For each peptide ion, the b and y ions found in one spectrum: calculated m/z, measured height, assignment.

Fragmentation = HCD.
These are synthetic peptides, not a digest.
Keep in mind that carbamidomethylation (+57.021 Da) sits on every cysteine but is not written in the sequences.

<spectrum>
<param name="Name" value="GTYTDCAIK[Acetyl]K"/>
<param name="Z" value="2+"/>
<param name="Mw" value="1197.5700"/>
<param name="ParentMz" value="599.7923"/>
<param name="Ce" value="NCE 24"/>
<mz_values>147.113 159.076 317.218 322.140 388.702 423.187 430.302 439.226 501.340 520.758 538.214 571.282 661.370 698.245 769.282 776.397 877.445 882.366 1040.508 1052.472</mz_values>
<intensity_values>27 16 37 7 1 13 13 6 13 85 4 4 34 1 4 72 100 4 37 8</intensity_values>
<annotation>"y1" "b2" "y2" "b3" "y6++" "b4" "y3" "y7++" "y4" "y8++" "b5" "y9++" "y5" "b6" "b7" "y6" "y7" "b8" "y8" "b9"</annotation>
</spectrum>

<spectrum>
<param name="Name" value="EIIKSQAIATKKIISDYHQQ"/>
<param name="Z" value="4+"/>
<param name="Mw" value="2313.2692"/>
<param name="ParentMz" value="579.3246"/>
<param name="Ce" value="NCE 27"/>
<mz_values>147.076 243.134 275.135 385.724 389.162 412.194 445.704 454.245 477.925 515.619 528.308 539.298 610.995 630.341 653.693 680.721 680.865 690.284 691.388 699.404 716.383 723.407 729.083 770.441 772.925 777.316 808.444 890.400 915.989 1003.484</mz_values>
<intensity_values>60 15 12 5 4 6 3 3 12 10 10 9 10 9 29 15 24 9 55 4 100 22 5 24 26 32 10 12 13 8</intensity_values>
<annotation>"y1" "b2" "y2" "b7++" "y6++" "y3" "y7++" "y11+++" "y12+++" "y13+++" "b10++" "y14+++" "y16+++" "y10++" "y17+++" "b18+++" "y11++" "y5" "y18+++" "b6" "y12++" "b19+++" "y19+++" "b7" "y13++" "y6" "y14++" "y7" "y16++" "y8"</annotation>
</spectrum>

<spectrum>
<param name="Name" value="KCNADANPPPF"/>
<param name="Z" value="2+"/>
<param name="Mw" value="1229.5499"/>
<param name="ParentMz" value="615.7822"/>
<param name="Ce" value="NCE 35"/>
<mz_values>166.086 263.139 289.133 295.124 330.642 360.192 387.664 403.176 436.190 457.245 474.213 484.716 589.240 660.277 774.320 871.373 968.425</mz_values>
<intensity_values>14 74 2 1 2 100 5 2 3 63 5 1 8 11 54 6 3</intensity_values>
<annotation>"y1" "y2" "b2" "b5++" "b6++" "y3" "b7++" "b3" "b8++" "y4" "b4" "b9++" "b5" "b6" "b7" "b8" "b9"</annotation>
</spectrum>

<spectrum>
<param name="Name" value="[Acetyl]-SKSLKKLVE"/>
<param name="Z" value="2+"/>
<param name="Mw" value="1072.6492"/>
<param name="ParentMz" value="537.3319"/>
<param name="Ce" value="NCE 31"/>
<mz_values>148.060 247.129 258.145 345.177 357.729 408.763 414.271 458.261 463.805 472.811 488.308 586.356 616.403 714.451 729.487 816.519 827.535 926.603</mz_values>
<intensity_values>27 33 7 7 4 7 22 7 100 28 14 11 15 8 12 29 23 6</intensity_values>
<annotation>"y1" "y2" "b2" "b3" "b6++" "y7++" "b7++" "b4" "b8++" "y8++" "y4" "b5" "y5" "b6" "y6" "y7" "b7" "b8"</annotation>
</spectrum>

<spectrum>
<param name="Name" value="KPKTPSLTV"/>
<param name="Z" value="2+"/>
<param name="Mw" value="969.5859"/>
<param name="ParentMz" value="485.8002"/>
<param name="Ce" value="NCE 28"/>
<mz_values>118.086 219.134 226.155 320.195 332.218 354.250 376.737 421.753 427.261 455.298 516.303 552.350 617.350 639.382 745.445 752.466 842.498 853.514</mz_values>
<intensity_values>22 100 12 2 2 4 20 7 76 8 15 2 5 12 9 98 57 31</intensity_values>
<annotation>"y1" "y2" "b2" "b6++" "y3" "b3" "b7++" "y8++" "b8++" "b4" "y5" "b5" "y6" "b6" "y7" "b7" "y8" "b8"</annotation>
</spectrum>

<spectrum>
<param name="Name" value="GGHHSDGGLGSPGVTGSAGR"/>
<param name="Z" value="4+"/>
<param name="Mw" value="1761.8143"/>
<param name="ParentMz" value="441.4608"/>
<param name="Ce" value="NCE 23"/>
<mz_values>175.119 195.608 232.140 274.643 296.117 303.178 324.177 324.628 353.139 353.825 372.832 389.168 390.210 401.214 409.681 438.191 439.537 447.231 481.707 548.279 558.745 591.227 608.279 647.347 704.369 705.270 818.354 875.375 962.407 1116.482</mz_values>
<intensity_values>2 1 5 26 4 9 2 1 4 1 4 2 28 9 10 14 11 77 49 82 100 2 22 4 6 8 5 6 15 4</intensity_values>
<annotation>"y1" "y4++" "y2" "y6++" "b6++" "y3" "y7++" "b7++" "b8++" "b12+++" "b13+++" "b4" "y4" "y9++" "b9++" "b10++" "b15+++" "y5" "b11++" "y6" "b13++" "b6" "b14++" "y7" "y8" "b8" "b9" "b10" "b11" "b13"</annotation>
</spectrum>

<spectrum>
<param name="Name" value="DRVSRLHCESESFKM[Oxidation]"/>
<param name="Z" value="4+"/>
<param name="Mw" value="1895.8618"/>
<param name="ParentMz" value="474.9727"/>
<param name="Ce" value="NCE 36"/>
<mz_values>166.053 221.112 264.628 272.135 288.831 294.148 307.672 342.175 364.214 385.189 414.200 432.744 441.217 457.214 458.236 480.552 486.225 512.759 528.249 577.280 620.796 657.291 685.318 728.833 744.323 802.368</mz_values>
<intensity_values>34 1 4 2 6 35 8 14 4 37 29 100 14 6 1 2 2 21 29 29 19 5 11 5 6 2</intensity_values>
<annotation>"y1" "y3++" "y4++" "b2" "b7+++" "y2" "b5++" "b8+++" "b6++" "b9+++" "b10+++" "b7++" "y3" "b11+++" "b4" "y11+++" "b12+++" "b8++" "y4" "b9++" "b10++" "y5" "b11++" "b12++" "y6" "b13++"</annotation>
</spectrum>

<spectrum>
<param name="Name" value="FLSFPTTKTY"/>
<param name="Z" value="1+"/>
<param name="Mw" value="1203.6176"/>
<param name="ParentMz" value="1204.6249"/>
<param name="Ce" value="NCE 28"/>
<mz_values>261.160 348.192 411.224 495.260 512.271 592.313 693.361 710.372 794.408 857.440 922.503 944.472 1023.551 1057.556</mz_values>
<intensity_values>6 9 8 3 10 3 4 100 6 22 17 17 36 1</intensity_values>
<annotation>"b2" "b3" "y3" "b4" "y4" "b5" "b6" "y6" "b7" "y7" "b8" "y8" "b9" "y9"</annotation>
</spectrum>

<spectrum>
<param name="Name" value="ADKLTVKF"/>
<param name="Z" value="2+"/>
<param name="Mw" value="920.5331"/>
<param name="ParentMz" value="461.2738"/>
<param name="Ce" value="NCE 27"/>
<mz_values>166.086 187.071 294.181 315.166 368.242 378.734 393.250 425.755 428.250 494.297 529.298 607.381 628.366 735.476 756.461 850.503</mz_values>
<intensity_values>95 22 80 18 100 21 17 54 46 56 33 66 93 27 23 10</intensity_values>
<annotation>"y1" "b2" "y2" "b3" "y6++" "b7++" "y3" "y7++" "b4" "y4" "b5" "y5" "b6" "y6" "b7" "y7"</annotation>
</spectrum>

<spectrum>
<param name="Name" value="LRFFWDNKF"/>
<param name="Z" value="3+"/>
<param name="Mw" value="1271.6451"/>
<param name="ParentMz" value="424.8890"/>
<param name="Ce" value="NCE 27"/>
<mz_values>166.086 270.192 294.181 355.169 375.708 408.224 417.261 433.221 523.251 564.329 580.288 709.330 750.409 865.436</mz_values>
<intensity_values>28 18 15 3 9 22 27 1 57 100 2 22 6 3</intensity_values>
<annotation>"y1" "b2" "y2" "y5++" "b5++" "y3" "b3" "b6++" "y4" "b4" "y8++" "y5" "b5" "b6"</annotation>
</spectrum>

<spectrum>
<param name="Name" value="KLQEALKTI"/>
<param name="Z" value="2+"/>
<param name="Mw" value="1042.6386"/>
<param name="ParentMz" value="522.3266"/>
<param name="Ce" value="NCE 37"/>
<mz_values>132.102 233.150 242.186 361.245 370.245 456.779 474.329 499.287 545.366 570.325 674.408 683.409 802.467 811.504 915.551</mz_values>
<intensity_values>33 100 47 33 17 30 7 13 7 40 7 73 10 27 7</intensity_values>
<annotation>"y1" "y2" "b2" "y3" "b3" "b8++" "y4" "b4" "y5" "b5" "y6" "b6" "y7" "b7" "y8"</annotation>
</spectrum>

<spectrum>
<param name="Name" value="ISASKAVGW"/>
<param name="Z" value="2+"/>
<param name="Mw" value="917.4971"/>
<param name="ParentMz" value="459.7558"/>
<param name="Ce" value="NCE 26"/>
<mz_values>201.123 205.097 262.119 359.193 359.698 361.187 403.214 432.224 558.325 560.319 647.351 657.393 714.414 718.388 805.420</mz_values>
<intensity_values>44 9 17 1 1 1 3 2 3 5 21 11 7 79 100</intensity_values>
<annotation>"b2" "y1" "y2" "b4" "y7++" "y3" "y8++" "y4" "b6" "y5" "y6" "b7" "b8" "y7" "y8"</annotation>
</spectrum>

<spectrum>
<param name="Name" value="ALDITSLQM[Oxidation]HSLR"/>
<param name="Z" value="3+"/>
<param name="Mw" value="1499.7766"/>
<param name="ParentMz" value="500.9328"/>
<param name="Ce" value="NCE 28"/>
<mz_values>175.119 185.128 288.203 300.155 330.168 375.235 394.198 413.239 450.740 494.256 512.294 514.287 544.779 601.319 658.835 659.329 715.377 787.388 900.472 987.504 1088.552</mz_values>
<intensity_values>4 23 2 24 5 6 2 1 6 20 8 1 67 22 100 77 4 11 5 7 5</intensity_values>
<annotation>"y1" "b2" "y2" "b3" "y5++" "y3" "y6++" "b4" "y7++" "y8++" "y4" "b5" "y9++" "b6" "y11++" "y5" "y12++" "y6" "y7" "y8" "y9"</annotation>
</spectrum>